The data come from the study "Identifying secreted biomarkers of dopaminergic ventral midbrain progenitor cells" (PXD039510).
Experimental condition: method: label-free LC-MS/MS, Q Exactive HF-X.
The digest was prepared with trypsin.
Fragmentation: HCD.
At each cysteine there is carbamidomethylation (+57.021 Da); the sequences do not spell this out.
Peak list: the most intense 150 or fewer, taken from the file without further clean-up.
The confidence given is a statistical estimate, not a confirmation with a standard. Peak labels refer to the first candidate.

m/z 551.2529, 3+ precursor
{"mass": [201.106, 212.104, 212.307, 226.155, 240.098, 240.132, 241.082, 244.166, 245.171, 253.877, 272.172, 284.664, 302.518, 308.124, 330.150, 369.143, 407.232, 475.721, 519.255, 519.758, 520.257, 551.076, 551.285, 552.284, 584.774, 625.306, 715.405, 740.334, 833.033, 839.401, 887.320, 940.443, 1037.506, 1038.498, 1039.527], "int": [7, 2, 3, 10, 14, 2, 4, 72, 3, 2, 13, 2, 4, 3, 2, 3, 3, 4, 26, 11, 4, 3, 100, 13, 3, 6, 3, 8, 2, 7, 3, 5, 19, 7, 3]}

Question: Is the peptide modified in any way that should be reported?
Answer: The answer is no.

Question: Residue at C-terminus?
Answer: R, arginine.

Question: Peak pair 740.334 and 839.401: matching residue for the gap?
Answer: Observed difference: 99.067. Matching residue: valine (V). Residue mass: 99.068.

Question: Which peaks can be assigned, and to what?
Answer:
| m/z | ion |
|---|---|
| 240.10 | b2-H2O |
| 241.08 | b2-NH3 |
| 272.17 | y2 |
| 330.15 | MPT internal |
| 369.14 | b3-H2O |
| 519.26 | y9(2+) |
| 519.76 | y9(2+)+i |
| 520.26 | y9(2+)+2i |
| 584.77 | y10(2+) |
| 625.31 | y5 |
| 740.33 | y6 |
| 839.40 | y7 |
| 940.44 | y8 |
| 1037.51 | y9 |

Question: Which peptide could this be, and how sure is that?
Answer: EQEPMPTVDSHEPR (very strong)

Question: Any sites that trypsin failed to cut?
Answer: None.

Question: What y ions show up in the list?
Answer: y2, y5, y6, y7, y8, y9 and y10.